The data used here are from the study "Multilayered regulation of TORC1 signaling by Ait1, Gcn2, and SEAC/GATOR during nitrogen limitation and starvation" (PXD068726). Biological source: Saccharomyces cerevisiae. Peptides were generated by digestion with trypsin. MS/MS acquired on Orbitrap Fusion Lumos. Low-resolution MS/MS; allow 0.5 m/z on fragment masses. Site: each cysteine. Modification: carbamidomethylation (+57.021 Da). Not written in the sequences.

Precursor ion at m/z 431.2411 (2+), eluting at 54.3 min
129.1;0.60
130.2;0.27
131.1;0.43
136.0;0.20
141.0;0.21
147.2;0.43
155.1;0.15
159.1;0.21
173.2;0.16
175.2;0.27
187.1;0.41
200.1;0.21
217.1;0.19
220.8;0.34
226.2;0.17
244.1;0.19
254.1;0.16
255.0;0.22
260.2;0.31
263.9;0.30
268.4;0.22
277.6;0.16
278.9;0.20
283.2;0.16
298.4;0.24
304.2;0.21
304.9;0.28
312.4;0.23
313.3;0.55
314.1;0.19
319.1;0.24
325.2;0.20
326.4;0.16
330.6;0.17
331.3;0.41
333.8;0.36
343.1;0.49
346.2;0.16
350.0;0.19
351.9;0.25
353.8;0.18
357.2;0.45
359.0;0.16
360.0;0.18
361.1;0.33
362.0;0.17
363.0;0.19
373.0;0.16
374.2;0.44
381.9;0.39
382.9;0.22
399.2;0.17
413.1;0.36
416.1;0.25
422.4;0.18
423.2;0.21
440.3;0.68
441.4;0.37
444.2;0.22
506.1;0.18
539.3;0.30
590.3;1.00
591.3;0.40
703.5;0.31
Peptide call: GTISENLK (0.98)
Formula: C36H64N10O14
Calculated monoisotopic mass: 860.4603 Da
Explained intensity: 27%
Taxon: Saccharomyces cerevisiae
Precursor neutral mass: 860.468 Da
Stretches of unproven order: G1-T2, S4-E5
Fragment matches: y(1)+ 147.2 | y(2)+ 260.2 | y(3)+ 374.2 | y(5)+ 590.3 | y(6)+ 703.5 | b(2)+ 159.1 | y(1)-H2O+ 129.1 | b(2)-H2O+ 141.0 | b(3)-H2O+ 254.1 | a(2)+ 131.1 | a(3)+ 244.1 | precursor-H2O++ 422.4 | y(5)+ M+1 591.3